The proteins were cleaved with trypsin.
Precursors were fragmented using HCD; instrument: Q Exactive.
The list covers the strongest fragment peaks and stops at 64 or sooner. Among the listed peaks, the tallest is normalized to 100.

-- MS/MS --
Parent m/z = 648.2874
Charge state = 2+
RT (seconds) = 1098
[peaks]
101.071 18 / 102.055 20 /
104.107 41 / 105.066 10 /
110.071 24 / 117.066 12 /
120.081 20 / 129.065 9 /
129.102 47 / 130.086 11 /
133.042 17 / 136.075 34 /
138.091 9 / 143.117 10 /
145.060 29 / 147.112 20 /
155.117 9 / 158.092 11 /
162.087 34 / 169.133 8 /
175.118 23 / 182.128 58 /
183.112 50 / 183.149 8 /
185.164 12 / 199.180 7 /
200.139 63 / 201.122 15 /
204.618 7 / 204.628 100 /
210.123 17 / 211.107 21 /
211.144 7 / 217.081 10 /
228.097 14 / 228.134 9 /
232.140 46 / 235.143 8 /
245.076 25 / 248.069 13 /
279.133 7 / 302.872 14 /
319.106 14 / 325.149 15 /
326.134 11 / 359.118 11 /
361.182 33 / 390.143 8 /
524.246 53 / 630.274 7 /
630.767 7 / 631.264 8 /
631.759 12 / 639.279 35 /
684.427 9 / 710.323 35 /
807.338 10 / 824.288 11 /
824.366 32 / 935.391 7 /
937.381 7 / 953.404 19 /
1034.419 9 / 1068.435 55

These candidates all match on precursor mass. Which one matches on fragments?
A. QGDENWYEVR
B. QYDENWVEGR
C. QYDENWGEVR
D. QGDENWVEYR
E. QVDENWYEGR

Option E. Matched b and y ions per candidate: 1 for A, 4 for B, 1 for C, 1 for D and 10 for E.

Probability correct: 99%
Peak assignments:
200.139 → a2
1068.435 → y8
524.246 → y4
232.140 → y2
639.279 → p-H2O 2+
710.323 → y5
136.075 → imm(Y)
361.182 → y3
824.366 → y6
245.076 → int. DE
175.118 → y1
211.107 → b2-NH3
102.055 → imm(E)
953.404 → y7
101.071 → a1
210.123 → b2-H2O
325.149 → b3-H2O
158.092 → y1-NH3
326.134 → b3-NH3
359.118 → int. DEN
217.081 → int. DE-CO
807.338 → y6-NH3
228.134 → b2
935.391 → b7